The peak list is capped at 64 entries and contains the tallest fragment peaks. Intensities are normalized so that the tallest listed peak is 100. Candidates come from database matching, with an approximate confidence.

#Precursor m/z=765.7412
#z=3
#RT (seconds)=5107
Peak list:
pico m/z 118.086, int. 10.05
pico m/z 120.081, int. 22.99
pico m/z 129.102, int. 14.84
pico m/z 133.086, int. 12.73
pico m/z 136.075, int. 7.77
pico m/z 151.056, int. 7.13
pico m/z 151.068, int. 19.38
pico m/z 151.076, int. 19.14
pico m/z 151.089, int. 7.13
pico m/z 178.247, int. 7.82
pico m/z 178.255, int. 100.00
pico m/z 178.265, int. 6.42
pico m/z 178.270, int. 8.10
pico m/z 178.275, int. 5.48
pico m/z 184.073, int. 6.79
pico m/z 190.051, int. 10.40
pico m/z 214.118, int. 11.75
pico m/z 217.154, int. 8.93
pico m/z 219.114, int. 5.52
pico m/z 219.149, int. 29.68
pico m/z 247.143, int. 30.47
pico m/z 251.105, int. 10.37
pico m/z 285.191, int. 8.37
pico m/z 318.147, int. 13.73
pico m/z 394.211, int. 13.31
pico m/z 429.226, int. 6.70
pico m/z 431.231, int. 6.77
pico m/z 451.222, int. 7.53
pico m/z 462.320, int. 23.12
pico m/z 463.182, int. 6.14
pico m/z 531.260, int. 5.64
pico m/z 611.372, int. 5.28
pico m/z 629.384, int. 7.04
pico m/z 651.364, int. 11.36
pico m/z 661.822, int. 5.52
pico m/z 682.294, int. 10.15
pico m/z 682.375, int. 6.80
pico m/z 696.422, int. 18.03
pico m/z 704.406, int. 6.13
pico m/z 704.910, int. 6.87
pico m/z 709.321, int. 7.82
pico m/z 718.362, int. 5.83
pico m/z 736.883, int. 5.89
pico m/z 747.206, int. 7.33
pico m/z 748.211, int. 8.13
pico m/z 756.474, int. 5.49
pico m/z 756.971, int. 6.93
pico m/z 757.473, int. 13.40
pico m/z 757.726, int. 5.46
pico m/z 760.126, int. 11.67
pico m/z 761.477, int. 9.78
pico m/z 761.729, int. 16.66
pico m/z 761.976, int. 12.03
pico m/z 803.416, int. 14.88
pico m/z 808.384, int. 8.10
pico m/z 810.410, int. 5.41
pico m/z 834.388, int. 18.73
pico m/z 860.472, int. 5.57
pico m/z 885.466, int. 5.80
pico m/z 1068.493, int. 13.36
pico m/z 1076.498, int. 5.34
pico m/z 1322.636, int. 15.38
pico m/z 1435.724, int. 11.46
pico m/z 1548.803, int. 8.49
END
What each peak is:
* 118.086 = y_1
* 120.081 = Imm-F
* 214.118 = int(VGG)
* 217.154 = y_2
* 219.149 = a_2
* 247.143 = b_2
* 318.147 = int(GLM[+15.9949])
* 394.211 = b_3
* 431.231 = int(IGLM[+15.9949])
* 463.182 = int(FAED)
* 661.822 = b_13^2
* 709.321 = b_6
* 718.362 = b_14^2
* 803.416 = b_16^2
* 808.384 = b_7
* 1322.636 = b_13
* 1435.724 = b_14
* 1548.803 = b_15
Proposed sequence: VFFAEDVGSNKGAIIGLM[+15.9949]VGGVV - 0.90
Theoretical neutral mass: 2294.1981 Da | Bonds covered: 10 of 22 | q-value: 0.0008 | Taxon: Homo sapiens

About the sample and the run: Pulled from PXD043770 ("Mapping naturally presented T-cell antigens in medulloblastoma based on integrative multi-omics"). Taxonomy: Homo sapiens. Recorded for this sample: material: brain tumor tissue; clinical group: medulloblastoma; extract: HLA class II immunoprecipitation (Tü39 and L243). Data were acquired on peptides that had not been treated with a protease. Mass spectrometer Orbitrap Fusion Lumos, fragmentation HCD.